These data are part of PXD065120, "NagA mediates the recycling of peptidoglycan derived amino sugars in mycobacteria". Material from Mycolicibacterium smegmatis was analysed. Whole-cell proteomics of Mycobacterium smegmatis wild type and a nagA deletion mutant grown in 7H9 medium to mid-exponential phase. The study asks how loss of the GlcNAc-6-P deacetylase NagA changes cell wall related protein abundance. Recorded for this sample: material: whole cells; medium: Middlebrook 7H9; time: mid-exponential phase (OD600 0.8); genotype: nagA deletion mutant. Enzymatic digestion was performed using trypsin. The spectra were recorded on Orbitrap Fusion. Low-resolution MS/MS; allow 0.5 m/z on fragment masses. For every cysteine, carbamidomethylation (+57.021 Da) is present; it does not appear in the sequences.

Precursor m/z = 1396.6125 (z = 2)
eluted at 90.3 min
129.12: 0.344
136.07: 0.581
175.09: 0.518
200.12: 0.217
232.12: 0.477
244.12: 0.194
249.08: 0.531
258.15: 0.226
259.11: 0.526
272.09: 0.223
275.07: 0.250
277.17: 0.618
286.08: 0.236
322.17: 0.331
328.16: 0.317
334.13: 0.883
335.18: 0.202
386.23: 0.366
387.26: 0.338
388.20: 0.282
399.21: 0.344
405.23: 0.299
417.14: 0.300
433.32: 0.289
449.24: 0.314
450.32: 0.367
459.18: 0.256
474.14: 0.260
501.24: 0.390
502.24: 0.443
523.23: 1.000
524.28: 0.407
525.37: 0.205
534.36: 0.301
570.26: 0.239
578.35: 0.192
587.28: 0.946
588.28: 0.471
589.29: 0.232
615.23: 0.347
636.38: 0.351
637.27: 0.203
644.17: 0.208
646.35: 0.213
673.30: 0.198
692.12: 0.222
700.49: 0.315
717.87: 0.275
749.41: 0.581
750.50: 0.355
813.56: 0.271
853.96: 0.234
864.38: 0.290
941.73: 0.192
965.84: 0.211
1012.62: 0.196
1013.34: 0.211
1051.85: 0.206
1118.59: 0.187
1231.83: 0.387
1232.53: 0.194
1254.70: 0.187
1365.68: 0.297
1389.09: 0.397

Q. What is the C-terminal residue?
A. Arginine [R].

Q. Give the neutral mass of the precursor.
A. The neutral mass is 2791.210 Da, from (m/z − 1.00728) × 2.

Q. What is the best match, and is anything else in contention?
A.
- LYGVEESAYSNEDEMFDLIHQM[Oxidation]R - 99%

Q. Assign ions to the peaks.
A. 136.07 = imm(Y), 175.09 = y1, 249.08 = a2, 259.11 = b2-H2O, 277.17 = b2, 322.17 = y2, 334.13 = b3, 405.23 = a4, 433.32 = b4, 450.32 = y3, 570.26 = y4-NH3, 587.28 = y4, 588.28 = y4+i, 673.30 = b6-H2O, 700.49 = y5, 813.56 = y6, 1012.62 = b9

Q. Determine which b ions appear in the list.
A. b2, b3, b4 and b9.

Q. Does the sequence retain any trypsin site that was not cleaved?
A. Missed sites: 0.

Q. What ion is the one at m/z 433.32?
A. The peak at m/z 433.32 is b4: the first 4 residues (LYGV), charge 1+.

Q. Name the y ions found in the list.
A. y1, y2, y3, y4, y5 and y6.